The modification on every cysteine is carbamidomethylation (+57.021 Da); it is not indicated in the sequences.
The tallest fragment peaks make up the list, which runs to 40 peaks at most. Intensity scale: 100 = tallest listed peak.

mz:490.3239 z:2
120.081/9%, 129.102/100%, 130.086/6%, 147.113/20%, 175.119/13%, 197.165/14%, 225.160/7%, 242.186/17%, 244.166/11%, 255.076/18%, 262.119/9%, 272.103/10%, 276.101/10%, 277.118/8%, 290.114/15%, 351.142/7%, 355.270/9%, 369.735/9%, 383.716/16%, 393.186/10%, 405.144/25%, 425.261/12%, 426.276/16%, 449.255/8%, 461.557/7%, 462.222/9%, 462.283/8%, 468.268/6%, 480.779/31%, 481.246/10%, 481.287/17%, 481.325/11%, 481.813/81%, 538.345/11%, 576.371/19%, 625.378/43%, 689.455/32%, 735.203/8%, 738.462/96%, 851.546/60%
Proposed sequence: KLLSLHLR (0.99)
Modified residues: none | Observed mass: 978.633 Da | Order not fixed by the main ion series: H6-L7
Fragment assignments: 738.46 is y6; 481.81 is precursor-NH3²⁺; 851.55 is y7; 625.38 is y5; 242.19 is b2; 426.28 is y7²⁺; 175.12 is y1; 425.26 is y3; 538.35 is y4; 369.74 is y6²⁺; 355.27 is b3; 225.16 is b2-NH3

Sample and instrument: Recorded for this sample: run type: standard. Which fragmentation method? HCD. No biological sample was used; the peptides were synthesised.